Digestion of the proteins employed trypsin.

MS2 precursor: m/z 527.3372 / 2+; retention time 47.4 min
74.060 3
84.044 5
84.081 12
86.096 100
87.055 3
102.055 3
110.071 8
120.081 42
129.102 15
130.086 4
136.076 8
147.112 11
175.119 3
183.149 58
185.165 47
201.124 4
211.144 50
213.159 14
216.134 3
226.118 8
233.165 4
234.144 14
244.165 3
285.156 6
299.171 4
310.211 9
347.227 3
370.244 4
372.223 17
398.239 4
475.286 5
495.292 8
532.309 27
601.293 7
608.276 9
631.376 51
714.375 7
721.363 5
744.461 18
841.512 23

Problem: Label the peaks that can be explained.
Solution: 84.081: imm K-NH3; 86.096: imm L/I; 129.102: y1-H2O; 130.086: y1-NH3; 147.112: y1; 183.149: int. LP-CO; 185.165: a2; 201.124: int. IS; 211.144: int. LP; 213.159: b2; 216.134: y2-H2O; 234.144: y2; 285.156: int. VGGA; 299.171: int. GGAI; 310.211: b3; 347.227: y3; 475.286: y5; 495.292: int. PLVGGA; 532.309: y6; 631.376: y7; 744.461: y8; 841.512: y9

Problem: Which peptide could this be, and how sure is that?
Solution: VLPLVGGAISK (confidence 99%)
Further peaks fit a co-eluting peptide: GEHGLNIFINDPQK/3 at m/z 527.94, with 372.223: y3; 601.293: y5; 608.276: b6; 714.375: y6; 721.363: b7